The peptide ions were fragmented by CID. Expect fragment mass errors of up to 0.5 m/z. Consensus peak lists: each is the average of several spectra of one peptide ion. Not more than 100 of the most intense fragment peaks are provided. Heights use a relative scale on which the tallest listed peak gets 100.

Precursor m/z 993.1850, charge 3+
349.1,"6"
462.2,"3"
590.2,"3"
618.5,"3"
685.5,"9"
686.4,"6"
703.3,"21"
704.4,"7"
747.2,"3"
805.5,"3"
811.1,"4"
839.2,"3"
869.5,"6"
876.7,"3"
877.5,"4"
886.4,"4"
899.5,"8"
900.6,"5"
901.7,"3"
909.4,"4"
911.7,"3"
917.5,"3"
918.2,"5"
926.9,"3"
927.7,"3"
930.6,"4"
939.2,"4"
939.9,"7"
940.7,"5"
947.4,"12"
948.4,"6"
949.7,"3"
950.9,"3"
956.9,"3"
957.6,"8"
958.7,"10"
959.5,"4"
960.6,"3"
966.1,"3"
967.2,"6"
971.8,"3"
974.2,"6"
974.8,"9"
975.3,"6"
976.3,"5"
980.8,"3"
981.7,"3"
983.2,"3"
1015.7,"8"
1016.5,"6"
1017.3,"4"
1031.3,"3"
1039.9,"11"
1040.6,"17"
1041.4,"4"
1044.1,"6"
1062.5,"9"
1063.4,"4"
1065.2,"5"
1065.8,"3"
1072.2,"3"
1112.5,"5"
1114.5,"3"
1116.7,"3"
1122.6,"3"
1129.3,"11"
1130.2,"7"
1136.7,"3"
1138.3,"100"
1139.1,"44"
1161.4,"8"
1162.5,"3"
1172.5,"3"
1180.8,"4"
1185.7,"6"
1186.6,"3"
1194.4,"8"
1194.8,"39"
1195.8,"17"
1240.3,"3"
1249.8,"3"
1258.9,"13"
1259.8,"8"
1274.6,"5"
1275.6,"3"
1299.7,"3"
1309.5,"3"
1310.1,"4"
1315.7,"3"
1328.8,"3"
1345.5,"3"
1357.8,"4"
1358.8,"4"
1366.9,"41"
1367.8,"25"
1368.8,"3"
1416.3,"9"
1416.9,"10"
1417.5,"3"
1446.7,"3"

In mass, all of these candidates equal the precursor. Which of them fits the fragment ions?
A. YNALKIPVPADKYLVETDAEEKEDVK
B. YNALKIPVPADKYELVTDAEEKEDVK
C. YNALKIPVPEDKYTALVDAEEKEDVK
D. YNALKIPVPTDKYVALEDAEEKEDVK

Pick C, YNALKIPVPEDKYTALVDAEEKEDVK.

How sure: 0.99
What each peak is: 349.1 = b3; 462.2 = b4; 590.2 = b5; 703.3 = b6; 704.4 = b6 M+1; 747.2 = y6; 805.5 = y14^2; 869.5 = y15^2; 899.5 = b8; 900.6 = b8 M+1; 947.4 = y8; 948.4 = y8 M+1; 958.7 = b17^2; 1039.9 = y18^2; 1062.5 = y9; 1063.4 = y9 M+1; 1129.3 = y20-H2O^2; 1138.3 = y20^2; 1161.4 = y10; 1162.5 = y10 M+1; 1194.8 = y21^2; 1258.9 = y22^2; 1274.6 = y11; 1275.6 = y11 M+1; 1345.5 = y12; 1366.9 = b24^2; 1416.3 = b25^2; 1446.7 = y13